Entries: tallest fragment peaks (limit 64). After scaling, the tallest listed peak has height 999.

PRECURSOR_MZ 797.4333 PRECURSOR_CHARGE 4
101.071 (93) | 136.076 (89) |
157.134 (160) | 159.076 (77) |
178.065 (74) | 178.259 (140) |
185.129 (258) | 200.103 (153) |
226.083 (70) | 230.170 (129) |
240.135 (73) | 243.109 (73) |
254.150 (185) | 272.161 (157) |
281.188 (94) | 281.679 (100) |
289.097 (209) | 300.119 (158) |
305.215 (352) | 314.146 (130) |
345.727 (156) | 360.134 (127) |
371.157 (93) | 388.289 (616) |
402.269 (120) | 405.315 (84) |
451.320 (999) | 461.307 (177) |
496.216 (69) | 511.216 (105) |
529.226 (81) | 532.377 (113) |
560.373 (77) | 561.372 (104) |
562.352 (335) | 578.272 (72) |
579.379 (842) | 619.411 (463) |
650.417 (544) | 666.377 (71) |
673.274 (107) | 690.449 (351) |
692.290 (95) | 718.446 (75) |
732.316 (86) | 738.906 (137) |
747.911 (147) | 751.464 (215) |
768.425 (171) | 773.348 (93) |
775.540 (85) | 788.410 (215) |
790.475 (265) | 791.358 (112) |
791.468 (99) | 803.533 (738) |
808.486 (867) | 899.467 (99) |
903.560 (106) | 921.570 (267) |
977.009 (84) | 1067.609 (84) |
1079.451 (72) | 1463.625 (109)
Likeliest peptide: IASVK[+304.2071]PSDAGTYVC[+57.0215]QAQNALGTAQK[+304.2071] (0.99)
Modifications: a TMTpro tag on K5, carbamidomethylation on C14 and a TMTpro tag on K25 | Molecular formula: C125[13C]14H230N34[15N]4O44S | Monoisotopic mass: 3185.7000 Da | Precursor error: +1.3 ppm | Cleavages seen: 12 of 24 | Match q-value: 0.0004 | From protein: Basement membrane-specific heparan sulfate proteoglycan core protein (Hspg2, Q05793) | Location: 2493-2517 | Taxon: Mus musculus | Observed mass: 3185.704 Da | Order not shown by the fragments: I1-A2, V4-K5, P6-T11, V13-A16, Q17-A19
Fragment matches:
101.071 (93) "immonium Q" | 136.076 (89) "immonium Y" |
157.134 (160) "a2" | 159.076 (77) "int AS" |
178.065 (74) "unassigned" | 178.259 (140) "unassigned" |
185.129 (258) "b2" | 200.103 (153) "int QA" |
226.083 (70) "unassigned" | 230.170 (129) "unassigned" |
240.135 (73) "unassigned" | 243.109 (73) "int QN" |
254.150 (185) "b3-H2O" | 272.161 (157) "b3" |
281.188 (94) "unassigned" | 281.679 (100) "y2-NH3^2+" |
289.097 (209) "int C[+57.0215]Q" | 300.119 (158) "int PSD" |
305.215 (352) "intact tag" | 314.146 (130) "int AQN" |
345.727 (156) "unassigned" | 360.134 (127) "int C[+57.0215]QA" |
371.157 (93) "int PSDA" | 388.289 (616) "unassigned" |
402.269 (120) "b5^2+" | 405.315 (84) "unassigned" |
451.320 (999) "y1" | 461.307 (177) "unassigned" |
496.216 (69) "unassigned" | 511.216 (105) "unassigned" |
529.226 (81) "int PSDAGT" | 532.377 (113) "int VK[+304.2071]" |
560.373 (77) "unassigned" | 561.372 (104) "y2-H2O" |
562.352 (335) "y2-NH3" | 578.272 (72) "unassigned" |
579.379 (842) "y2" | 619.411 (463) "int SVK[+304.2071]" |
650.417 (544) "y3" | 666.377 (71) "b11^2+" |
673.274 (107) "unassigned" | 690.449 (351) "int ASVK[+304.2071]" |
692.290 (95) "unassigned" | 718.446 (75) "unassigned" |
732.316 (86) "unassigned" | 738.906 (137) "b12-H2O^2+" |
747.911 (147) "b12^2+" | 751.464 (215) "y4" |
768.425 (171) "unassigned" | 773.348 (93) "unassigned" |
775.540 (85) "a5" | 788.410 (215) "y12-H2O^2+" |
790.475 (265) "y5-H2O" | 791.358 (112) "unassigned" |
791.468 (99) "unassigned" | 803.533 (738) "b5" |
808.486 (867) "y5" | 899.467 (99) "unassigned" |
903.560 (106) "y6-H2O" | 921.570 (267) "y6" |
977.009 (84) "b16^2+" | 1067.609 (84) "unassigned" |
1079.451 (72) "unassigned" | 1463.625 (109) "unassigned"

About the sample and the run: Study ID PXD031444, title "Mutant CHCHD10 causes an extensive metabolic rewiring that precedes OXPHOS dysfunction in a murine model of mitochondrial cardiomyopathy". Organism of origin: Mus musculus. The sample: material: heart. The protein sample was treated with trypsin for digestion. Setup: Orbitrap Fusion Lumos, HCD.